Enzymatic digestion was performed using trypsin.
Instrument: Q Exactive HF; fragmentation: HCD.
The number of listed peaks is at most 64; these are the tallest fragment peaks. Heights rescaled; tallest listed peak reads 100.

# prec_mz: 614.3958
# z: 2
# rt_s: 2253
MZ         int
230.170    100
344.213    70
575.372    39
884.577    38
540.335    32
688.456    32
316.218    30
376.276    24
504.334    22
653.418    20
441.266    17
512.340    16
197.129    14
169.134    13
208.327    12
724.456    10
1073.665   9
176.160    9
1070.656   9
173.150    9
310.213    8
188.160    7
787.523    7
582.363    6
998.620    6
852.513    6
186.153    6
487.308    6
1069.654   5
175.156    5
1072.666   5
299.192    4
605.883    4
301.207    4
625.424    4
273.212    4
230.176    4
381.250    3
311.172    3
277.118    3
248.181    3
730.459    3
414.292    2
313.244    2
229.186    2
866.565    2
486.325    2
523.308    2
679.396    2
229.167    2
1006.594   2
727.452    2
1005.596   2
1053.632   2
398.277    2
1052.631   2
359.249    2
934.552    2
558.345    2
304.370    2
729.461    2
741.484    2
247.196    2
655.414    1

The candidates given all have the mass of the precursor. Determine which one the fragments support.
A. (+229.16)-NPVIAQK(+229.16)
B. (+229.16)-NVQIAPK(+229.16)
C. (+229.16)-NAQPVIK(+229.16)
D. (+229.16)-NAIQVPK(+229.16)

(A)

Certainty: 99%
Labelled peaks: 169.134 int. PV-CO; 197.129 int. PV; 230.170 whole tag; 310.213 int. PVI; 316.218 a1; 344.213 b1; 359.249 y1-NH3; 376.276 y1; 381.250 int. PVIA; 441.266 b2; 486.325 y2-H2O; 487.308 y2-NH3; 504.334 y2; 512.340 a3; 523.308 b3-NH3; 540.335 b3; 558.345 y3-NH3; 575.372 y3; 605.883 precursor-NH3++; 625.424 a4; 653.418 b4; 688.456 y4; 724.456 b5; 787.523 y5; 852.513 b6; 884.577 y6